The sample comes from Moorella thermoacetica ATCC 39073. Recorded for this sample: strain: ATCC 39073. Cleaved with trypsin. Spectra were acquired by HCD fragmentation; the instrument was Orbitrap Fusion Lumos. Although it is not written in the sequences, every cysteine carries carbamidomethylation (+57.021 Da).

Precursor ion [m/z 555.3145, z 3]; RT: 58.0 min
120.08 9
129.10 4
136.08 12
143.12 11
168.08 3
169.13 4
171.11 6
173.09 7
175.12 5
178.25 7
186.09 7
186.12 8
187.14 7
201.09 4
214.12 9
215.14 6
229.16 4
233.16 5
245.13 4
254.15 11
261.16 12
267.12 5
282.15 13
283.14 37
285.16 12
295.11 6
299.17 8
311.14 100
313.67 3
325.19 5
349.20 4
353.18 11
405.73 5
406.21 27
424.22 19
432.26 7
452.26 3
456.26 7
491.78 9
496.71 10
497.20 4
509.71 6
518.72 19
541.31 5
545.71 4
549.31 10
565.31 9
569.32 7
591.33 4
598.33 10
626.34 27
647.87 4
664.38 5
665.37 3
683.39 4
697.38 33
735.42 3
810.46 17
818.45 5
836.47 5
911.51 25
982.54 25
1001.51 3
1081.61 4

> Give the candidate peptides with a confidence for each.
QGIAVNVATLAGHGSIR 99%

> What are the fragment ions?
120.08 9 unassigned
129.10 4 unassigned
136.08 12 unassigned
143.12 11 GI-CO internal
168.08 3 b2-H2O
169.13 4 unassigned
171.11 6 GI internal
173.09 7 AT internal
175.12 5 y1
178.25 7 unassigned
186.09 7 b2
186.12 8 VN-CO internal
187.14 7 TL-CO internal
201.09 4 unassigned
214.12 9 VN internal
215.14 6 TL internal
229.16 4 unassigned
233.16 5 unassigned
245.13 4 unassigned
254.15 11 unassigned
261.16 12 unassigned
267.12 5 unassigned
282.15 13 b3-NH3
283.14 37 unassigned
285.16 12 AVN internal
295.11 6 unassigned
299.17 8 b3
311.14 100 unassigned
313.67 3 y6^2
325.19 5 unassigned
349.20 4 unassigned
353.18 11 b4-NH3
405.73 5 y8^2
406.21 27 unassigned
424.22 19 unassigned
432.26 7 y4
452.26 3 unassigned
456.26 7 y9^2
491.78 9 y10^2
496.71 10 unassigned
497.20 4 unassigned
509.71 6 unassigned
518.72 19 unassigned
541.31 5 y11^2
545.71 4 unassigned
549.31 10 p-H2O^3
565.31 9 b6-H2O
569.32 7 y5
591.33 4 unassigned
598.33 10 y12^2
626.34 27 y6
647.87 4 y13^2
664.38 5 b7-H2O
665.37 3 b7-NH3
683.39 4 y14^2
697.38 33 y7
735.42 3 b8-H2O
810.46 17 y8
818.45 5 unassigned
836.47 5 b9-H2O
911.51 25 y9
982.54 25 y10
1001.51 3 unassigned
1081.61 4 y11

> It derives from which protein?
Dihydroorotase (Moth_1302, Q2RIX4), residues 135 to 151; number of other genes with the same peptide: 1.

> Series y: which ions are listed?
y1, y4, y5, y6, y7, y8, y9, y10, y11, y12, y13 and y14.

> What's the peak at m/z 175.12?
mz=175.12; ion=y1; description=the last residue (R), charge 1+